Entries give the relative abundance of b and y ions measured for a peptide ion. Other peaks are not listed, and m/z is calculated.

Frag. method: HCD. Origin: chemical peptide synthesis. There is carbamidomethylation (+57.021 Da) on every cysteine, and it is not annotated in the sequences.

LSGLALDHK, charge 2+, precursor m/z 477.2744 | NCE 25
	147.113 (int. 8) y1+
	201.123 (int. 76) b2+
	256.645 (int. 1) y4++
	258.145 (int. 31) b3+
	284.172 (int. 42) y2+
	292.164 (int. 2) y5++
	348.706 (int. 4) y6++
	371.229 (int. 12) b4+
	377.216 (int. 63) y7++
	399.199 (int. 15) y3+
	404.222 (int. 1) b8++
	420.732 (int. 100) y8++
	442.266 (int. 9) b5+
	512.283 (int. 24) y4+
	555.350 (int. 2) b6+
	583.320 (int. 60) y5+
	670.377 (int. 3) b7+
	696.404 (int. 9) y6+
	753.425 (int. 75) y7+
	807.436 (int. 3) b8+
	840.457 (int. 55) y8+

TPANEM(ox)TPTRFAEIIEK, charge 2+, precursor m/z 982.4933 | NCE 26
	147.113 (int. 20) y1+
	276.155 (int. 45) y2+
	384.188 (int. 8) b4+
	389.239 (int. 55) y3+
	502.324 (int. 36) y4+
	631.366 (int. 9) y5+
	667.314 (int. 10) b12++
	731.835 (int. 86) b13++
	761.313 (int. 9) b7+
	788.377 (int. 100) b14++
	790.903 (int. 9) y13++
	844.919 (int. 33) b15++
	847.925 (int. 16) y14++
	883.443 (int. 28) y15++
	909.441 (int. 67) b16++
	931.969 (int. 27) y16++
	1203.673 (int. 18) y10+
	1462.663 (int. 25) b13+
	1575.747 (int. 19) b14+
	1688.831 (int. 21) b15+

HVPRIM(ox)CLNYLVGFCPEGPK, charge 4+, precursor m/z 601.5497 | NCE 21
	147.113 (int. 1) y1+
	237.135 (int. 5) b2+
	244.166 (int. 1) y2+
	264.145 (int. 1) y5++
	301.187 (int. 2) y3+
	344.160 (int. 6) y6++
	379.860 (int. 4) b9+++
	417.694 (int. 8) y7++
	434.214 (int. 13) b10+++
	446.205 (int. 12) y8++
	455.723 (int. 1) b7++
	471.909 (int. 13) b11+++
	495.739 (int. 17) y9++
	504.932 (int. 6) b12+++
	512.265 (int. 1) b8++
	523.939 (int. 6) b13+++
	527.282 (int. 17) y5+
	552.281 (int. 2) y10++
	569.286 (int. 36) b9++
	572.962 (int. 1) b14+++
	650.818 (int. 100) b10++
	687.313 (int. 15) y6+
	707.360 (int. 70) b11++
	756.894 (int. 17) b12++
	785.405 (int. 15) b13++
	834.381 (int. 10) y7+
	858.939 (int. 2) b14++
	891.403 (int. 48) y8+
	990.471 (int. 25) y9+

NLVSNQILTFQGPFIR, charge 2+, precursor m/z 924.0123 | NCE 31
	175.119 (int. 14) y1+
	228.134 (int. 48) b2+
	327.203 (int. 43) b3+
	414.235 (int. 5) b4+
	532.324 (int. 13) y4+
	589.346 (int. 37) y5+
	656.336 (int. 11) b6+
	717.399 (int. 21) y12++
	717.404 (int. 21) y6+
	769.420 (int. 5) b7+
	864.473 (int. 32) y7+
	965.520 (int. 77) y8+
	1078.604 (int. 100) y9+
	1191.688 (int. 47) y10+
	1319.747 (int. 18) y11+
	1433.790 (int. 14) y12+
	1520.822 (int. 37) y13+